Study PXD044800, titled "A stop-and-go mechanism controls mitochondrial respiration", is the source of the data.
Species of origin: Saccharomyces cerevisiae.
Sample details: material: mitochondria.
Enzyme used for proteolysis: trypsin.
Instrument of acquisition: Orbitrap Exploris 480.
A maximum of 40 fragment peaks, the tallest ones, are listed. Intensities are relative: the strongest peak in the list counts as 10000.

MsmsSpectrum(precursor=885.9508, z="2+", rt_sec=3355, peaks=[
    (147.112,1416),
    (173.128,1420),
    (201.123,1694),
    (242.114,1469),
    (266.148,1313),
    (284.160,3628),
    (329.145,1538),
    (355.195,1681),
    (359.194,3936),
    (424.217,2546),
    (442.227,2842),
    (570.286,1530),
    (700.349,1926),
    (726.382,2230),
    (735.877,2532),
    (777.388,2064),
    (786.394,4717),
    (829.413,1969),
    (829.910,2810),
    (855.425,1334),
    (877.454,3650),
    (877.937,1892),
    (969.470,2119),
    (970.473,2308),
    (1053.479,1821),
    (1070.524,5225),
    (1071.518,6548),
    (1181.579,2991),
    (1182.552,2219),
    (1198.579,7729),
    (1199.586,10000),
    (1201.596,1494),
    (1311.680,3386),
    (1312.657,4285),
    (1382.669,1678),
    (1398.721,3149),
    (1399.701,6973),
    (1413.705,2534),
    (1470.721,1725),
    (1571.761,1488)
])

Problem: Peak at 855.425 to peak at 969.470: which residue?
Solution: Delta = 114.045; match: asparagine (N) (residue mass 114.043).

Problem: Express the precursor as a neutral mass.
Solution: The neutral mass is 1769.887 Da, from (m/z − 1.00728) × 2.

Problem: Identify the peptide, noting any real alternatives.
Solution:
1. LSTASIQTNERPNPDK (prob. 99%)

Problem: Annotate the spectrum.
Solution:
147.112  y1
359.194  y3
570.286  y5
726.382  y6
855.425  y7
969.470  y8
1070.524  y9
1198.579  y10
1311.680  y11
1398.721  y12
829.413  y15(2+)
201.123  b2
1201.596  b11
1053.479  y9-NH3
777.388  y14-NH3(2+)
284.160  b3-H2O
355.195  b4-H2O
442.227  b5-H2O
173.128  a2
877.454  precursor-NH3(2+)
829.910  y15(2+) isotope
970.473  y8 isotope
1199.586  y10 isotope

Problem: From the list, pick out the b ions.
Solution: b2 and b11.

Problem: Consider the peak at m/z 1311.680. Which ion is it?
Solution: The annotation at m/z 1311.680 is y11, which stands for the last 11 residues (IQTNERPNPDK), charge 1+.

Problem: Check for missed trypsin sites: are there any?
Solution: There are none.

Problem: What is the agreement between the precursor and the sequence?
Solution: The m/z calculates to 885.9527, so the error is -2.1 ppm.